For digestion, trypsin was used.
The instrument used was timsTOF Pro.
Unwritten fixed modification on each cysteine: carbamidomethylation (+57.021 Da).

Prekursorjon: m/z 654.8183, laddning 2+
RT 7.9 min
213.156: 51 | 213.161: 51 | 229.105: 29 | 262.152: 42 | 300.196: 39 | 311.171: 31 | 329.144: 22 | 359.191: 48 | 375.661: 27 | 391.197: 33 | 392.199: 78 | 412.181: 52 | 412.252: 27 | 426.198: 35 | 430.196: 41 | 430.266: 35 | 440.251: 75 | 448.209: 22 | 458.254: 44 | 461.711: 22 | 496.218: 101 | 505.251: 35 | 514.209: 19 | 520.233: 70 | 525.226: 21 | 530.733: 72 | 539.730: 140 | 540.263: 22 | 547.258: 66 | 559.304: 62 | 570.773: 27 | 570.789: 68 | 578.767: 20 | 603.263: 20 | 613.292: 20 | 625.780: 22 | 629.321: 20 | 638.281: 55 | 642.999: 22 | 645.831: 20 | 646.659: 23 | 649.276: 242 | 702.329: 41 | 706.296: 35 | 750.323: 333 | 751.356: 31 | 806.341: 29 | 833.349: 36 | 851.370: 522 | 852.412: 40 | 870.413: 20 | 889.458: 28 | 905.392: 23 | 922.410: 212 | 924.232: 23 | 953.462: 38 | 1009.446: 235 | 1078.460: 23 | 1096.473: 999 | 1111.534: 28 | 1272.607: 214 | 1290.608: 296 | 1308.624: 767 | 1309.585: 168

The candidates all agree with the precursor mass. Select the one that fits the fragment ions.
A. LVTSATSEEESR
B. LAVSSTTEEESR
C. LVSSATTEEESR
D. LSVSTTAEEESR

Choose C, LVSSATTEEESR. Ion types: b and y; matched: 6 for A, 10 for B, 16 for C and 8 for D.

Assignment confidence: very high
Ions assigned:
213.161	b2
262.152	y2
300.196	b3
375.661	y6^2
391.197	y3
426.198	y7^2
430.266	a5
440.251	b5-H2O
458.254	b5
461.711	y8^2
496.218	y9-H2O^2
520.233	y4
539.730	y10-H2O^2
559.304	b6
649.276	y5
750.323	y6
833.349	y7-H2O
851.370	y7
905.392	y8-NH3
922.410	y8
1009.446	y9
1078.460	y10-H2O
1096.473	y10
1308.624	prec